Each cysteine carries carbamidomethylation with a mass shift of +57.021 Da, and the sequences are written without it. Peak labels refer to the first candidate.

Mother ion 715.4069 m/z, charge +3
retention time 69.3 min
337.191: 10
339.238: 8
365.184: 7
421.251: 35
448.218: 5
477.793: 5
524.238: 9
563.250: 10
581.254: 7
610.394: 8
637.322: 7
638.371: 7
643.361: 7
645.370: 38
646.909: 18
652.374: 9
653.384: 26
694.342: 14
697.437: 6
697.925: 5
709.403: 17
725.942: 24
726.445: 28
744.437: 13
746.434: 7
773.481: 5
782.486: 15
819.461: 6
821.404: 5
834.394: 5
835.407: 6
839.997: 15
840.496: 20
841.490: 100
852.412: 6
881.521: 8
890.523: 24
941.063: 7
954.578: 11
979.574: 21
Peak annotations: 645.370 is y7, 744.437 is y8 +V, 841.490 is y9 +P, 421.251 is y9^2+, 954.578 is y10 +I, 477.793 is y10^2+, 646.909 is y13^2+ +PIK, 697.437 is y14^2+ +T, 725.942 is y15^2+ +G, 782.486 is y16^2+ +I, 839.997 is y17^2+ +D, 890.523 is y18^2+ +T, 365.184 is b4, 581.254 is b6 +TD, 694.342 is b7 +I, 852.412 is b9 +GT, 652.374 is b13^2+, 773.481 is y16-18^2+, 881.521 is y18-18^2+, 979.574 is y20-18^2+, 448.218 is b5-18, 563.250 is b6-18, 834.394 is b9-18, 643.361 is b13-18^2+, 337.191 is a4, 709.403 is precursor-18^3+, 339.238 is internal PIK, 726.445 is y15^2+ isotope, 840.496 is y17^2+ isotope
What it could be:
1. GQ(-17.03)PVTDIGTPIKIPVGAATLGR (confidence 35%)
Neutral mass: 2143.199 Da

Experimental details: Sample: Adineta vaga. Sample conditions: material: whole animal soluble protein extract. Enzymatic digestion was performed using trypsin. Run on timsTOF Pro.